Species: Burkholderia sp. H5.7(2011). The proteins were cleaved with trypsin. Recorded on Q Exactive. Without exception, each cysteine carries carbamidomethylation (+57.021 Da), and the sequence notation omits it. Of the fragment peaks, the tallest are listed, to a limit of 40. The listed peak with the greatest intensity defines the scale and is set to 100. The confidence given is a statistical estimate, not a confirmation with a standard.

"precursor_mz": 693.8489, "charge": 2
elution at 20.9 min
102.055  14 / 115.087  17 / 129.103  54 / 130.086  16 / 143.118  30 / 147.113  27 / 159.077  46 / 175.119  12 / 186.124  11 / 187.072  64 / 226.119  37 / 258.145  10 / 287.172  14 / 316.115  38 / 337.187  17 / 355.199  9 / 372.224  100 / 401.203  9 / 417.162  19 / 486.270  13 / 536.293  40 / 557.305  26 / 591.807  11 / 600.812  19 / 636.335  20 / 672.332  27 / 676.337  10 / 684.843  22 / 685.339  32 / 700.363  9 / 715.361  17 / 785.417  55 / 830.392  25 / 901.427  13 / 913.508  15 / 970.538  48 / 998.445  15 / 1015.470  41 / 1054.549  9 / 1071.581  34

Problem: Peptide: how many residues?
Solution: Its length is 13 residues.

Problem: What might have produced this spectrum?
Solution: DAETGKLDANPQK
Posterior probability: 99%

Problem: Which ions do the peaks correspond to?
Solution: 102.055 -> imm E; 129.103 -> y1-H2O; 130.086 -> y1-NH3; 147.113 -> y1; 159.077 -> a2; 186.124 -> internal-GK; 187.072 -> b2; 226.119 -> internal-PQ; 258.145 -> y2-NH3; 287.172 -> internal-TGK; 316.115 -> b3; 355.199 -> y3-NH3; 372.224 -> y3; 417.162 -> b4; 486.270 -> y4; 536.293 -> y10²⁺; 557.305 -> y5; 591.807 -> y11-H2O²⁺; 600.812 -> y11²⁺; 636.335 -> y12²⁺; 672.332 -> y6; 684.843 -> p-H2O²⁺; 685.339 -> p-NH3²⁺; 715.361 -> b7; 785.417 -> y7; 830.392 -> b8; 901.427 -> b9; 913.508 -> y8; 970.538 -> y9; 998.445 -> b10-NH3; 1015.470 -> b10; 1054.549 -> y10-NH3; 1071.581 -> y10

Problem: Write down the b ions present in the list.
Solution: b2, b3, b4, b7, b8, b9 and b10.

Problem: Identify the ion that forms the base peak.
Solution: Ion y3 is the peak at m/z 372.224: the last 3 residues (PQK), charge 1+.

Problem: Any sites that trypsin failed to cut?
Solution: No cut occurred after K6, so the count is 1.